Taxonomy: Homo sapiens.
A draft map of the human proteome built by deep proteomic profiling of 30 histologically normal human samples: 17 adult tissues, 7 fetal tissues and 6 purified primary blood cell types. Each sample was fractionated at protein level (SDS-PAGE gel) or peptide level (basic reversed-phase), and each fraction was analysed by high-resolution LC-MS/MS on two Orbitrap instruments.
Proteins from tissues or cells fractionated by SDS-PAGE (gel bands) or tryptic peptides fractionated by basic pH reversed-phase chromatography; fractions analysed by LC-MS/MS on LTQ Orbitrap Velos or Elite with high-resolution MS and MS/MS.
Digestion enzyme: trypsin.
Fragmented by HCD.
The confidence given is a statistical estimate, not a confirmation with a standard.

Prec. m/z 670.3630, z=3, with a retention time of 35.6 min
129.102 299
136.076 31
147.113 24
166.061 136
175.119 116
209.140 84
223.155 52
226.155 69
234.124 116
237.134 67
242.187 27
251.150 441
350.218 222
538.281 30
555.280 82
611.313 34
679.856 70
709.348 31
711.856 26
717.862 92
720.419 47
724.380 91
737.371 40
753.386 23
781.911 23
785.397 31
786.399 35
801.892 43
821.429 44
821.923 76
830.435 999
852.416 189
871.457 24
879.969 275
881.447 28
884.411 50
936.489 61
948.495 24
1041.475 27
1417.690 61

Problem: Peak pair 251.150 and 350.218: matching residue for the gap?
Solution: Spacing 99.068 -> valine (V), residue mass 99.068.

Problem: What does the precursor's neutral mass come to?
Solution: (m/z − 1.00728) × 3 = 2008.067 Da.

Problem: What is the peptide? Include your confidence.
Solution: IHVPKPLDRNDGTFLMR, probability 0.99

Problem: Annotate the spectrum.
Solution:
175.119	y1
209.140	internal HV-CO
223.155	a2
226.155	internal PK
237.134	internal HV
251.150	b2
350.218	b3
555.280	y9^2
709.348	y12-NH3^2
717.862	y12^2
724.380	y6
781.911	y13^2
821.429	y14-H2O^2
821.923	y14-NH3^2
830.435	y14^2
871.457	y15-NH3^2
879.969	y15^2
948.495	y16^2
1417.690	y12-NH3

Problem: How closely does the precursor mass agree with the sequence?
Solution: m/z calculated: 670.3632. Resulting error: -0.2 ppm.

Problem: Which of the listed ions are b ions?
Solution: b2 and b3.

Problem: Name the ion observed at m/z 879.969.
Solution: The signal at m/z 879.969 is annotated y15^2: the last 15 residues (VPKPLDRNDGTFLMR), charge 2+.

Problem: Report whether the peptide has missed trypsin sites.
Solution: missed=1; after R9.